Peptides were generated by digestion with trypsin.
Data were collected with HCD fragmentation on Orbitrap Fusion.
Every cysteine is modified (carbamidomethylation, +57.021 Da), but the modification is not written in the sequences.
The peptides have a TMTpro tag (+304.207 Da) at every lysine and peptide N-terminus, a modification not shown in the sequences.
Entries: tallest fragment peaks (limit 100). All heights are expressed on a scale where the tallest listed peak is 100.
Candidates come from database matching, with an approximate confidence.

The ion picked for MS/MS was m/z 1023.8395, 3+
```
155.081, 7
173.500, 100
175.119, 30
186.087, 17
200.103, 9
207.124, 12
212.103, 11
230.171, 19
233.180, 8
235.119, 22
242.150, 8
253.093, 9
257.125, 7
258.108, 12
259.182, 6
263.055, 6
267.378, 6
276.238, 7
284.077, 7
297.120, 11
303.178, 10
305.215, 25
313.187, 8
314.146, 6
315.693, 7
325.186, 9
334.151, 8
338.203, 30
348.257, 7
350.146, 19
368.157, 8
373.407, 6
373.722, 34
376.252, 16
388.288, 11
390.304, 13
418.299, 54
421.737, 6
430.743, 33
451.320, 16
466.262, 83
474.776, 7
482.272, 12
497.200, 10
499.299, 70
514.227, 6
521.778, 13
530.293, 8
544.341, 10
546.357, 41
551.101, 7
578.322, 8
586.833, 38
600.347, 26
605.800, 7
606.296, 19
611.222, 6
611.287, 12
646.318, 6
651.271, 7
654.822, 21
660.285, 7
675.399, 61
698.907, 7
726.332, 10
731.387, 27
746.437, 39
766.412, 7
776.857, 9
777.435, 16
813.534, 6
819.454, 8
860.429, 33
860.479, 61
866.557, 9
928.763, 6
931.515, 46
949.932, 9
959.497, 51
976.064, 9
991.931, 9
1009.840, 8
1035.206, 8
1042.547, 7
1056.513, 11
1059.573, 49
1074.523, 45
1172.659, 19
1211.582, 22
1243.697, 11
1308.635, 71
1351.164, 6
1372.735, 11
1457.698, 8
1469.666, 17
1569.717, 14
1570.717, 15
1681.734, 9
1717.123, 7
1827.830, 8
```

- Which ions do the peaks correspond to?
  1308.635 = y11, 499.299 = y4, 675.399 = b3, 860.479 = b5, 418.299 = b1, 959.497 = y8, 1059.573 = b7, 931.515 = b6, 1074.523 = y9, 546.357 = b2, 746.437 = b4, 860.429 = y7, 175.119 = y1, 731.387 = y6, 600.347 = y5, 305.215 = cleaved tag, 235.119 = internal PH, 1211.582 = y10, 654.822 = y11 2+, 350.146 = internal PHD, 1172.659 = b8, 606.296 = y10 2+, 186.087 = internal AN, 1570.717 = y13 isotope, 1569.717 = y13, 390.304 = a1, 258.108 = internal QE, 482.272 = y4-NH3, 207.124 = internal PH-CO, 1243.697 = b9, 1056.513 = y9-H2O, 1372.735 = b10, 303.178 = y2, 200.103 = internal AQ, 253.093 = internal HD, 325.186 = internal PVQ, 313.187 = internal AQL, 242.150 = internal QL, 1042.547 = b7-NH3, 257.125 = internal ANA, 314.146 = internal NAQ

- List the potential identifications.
  - LQEANAQLAEQTCPHDVEMTPVQR 0.99